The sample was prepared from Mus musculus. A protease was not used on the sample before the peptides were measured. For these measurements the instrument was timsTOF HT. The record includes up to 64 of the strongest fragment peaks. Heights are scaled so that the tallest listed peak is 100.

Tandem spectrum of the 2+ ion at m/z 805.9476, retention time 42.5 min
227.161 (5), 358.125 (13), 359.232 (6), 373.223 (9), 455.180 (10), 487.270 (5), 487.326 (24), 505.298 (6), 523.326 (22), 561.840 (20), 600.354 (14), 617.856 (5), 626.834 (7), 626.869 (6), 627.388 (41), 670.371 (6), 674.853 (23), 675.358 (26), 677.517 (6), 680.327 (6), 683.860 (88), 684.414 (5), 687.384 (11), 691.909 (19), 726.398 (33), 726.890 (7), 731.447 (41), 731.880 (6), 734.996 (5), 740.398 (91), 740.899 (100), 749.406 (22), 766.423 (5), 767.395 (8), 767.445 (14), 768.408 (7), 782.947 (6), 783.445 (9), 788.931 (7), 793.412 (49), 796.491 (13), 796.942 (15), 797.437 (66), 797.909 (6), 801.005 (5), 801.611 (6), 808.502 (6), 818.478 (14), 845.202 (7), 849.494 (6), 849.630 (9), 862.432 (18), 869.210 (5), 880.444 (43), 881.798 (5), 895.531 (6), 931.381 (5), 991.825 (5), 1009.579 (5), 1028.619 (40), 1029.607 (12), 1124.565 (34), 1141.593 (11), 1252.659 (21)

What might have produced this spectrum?
* (+42.01)-ADEPKPISPFKNLL (0.99)

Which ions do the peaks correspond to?
740.899: b13^2 M+1 | 740.398: b13^2 | 683.860: b12^2 | 797.437: precursor-NH3^2 | 793.412: b7 | 880.444: b8 | 627.388: y11^2 | 731.447: y6 | 1028.619: y9 | 1124.565: b10 | 675.358: b12-H2O^2 M+1 | 487.326: y4 | 674.853: b12-H2O^2 | 523.326: int(PKPIS) | 1252.659: b11 | 691.909: y12^2 | 862.432: b8-H2O | 796.942: precursor-H2O^2 | 600.354: int(PFKNL) | 818.478: y7 | 358.125: b3 | 455.180: b4 | 373.223: int(PFK) | 626.834: b11^2 | 359.232: y3 | 680.327: b6 | 731.880: b13-NH3^2 | 487.270: int(PFKN)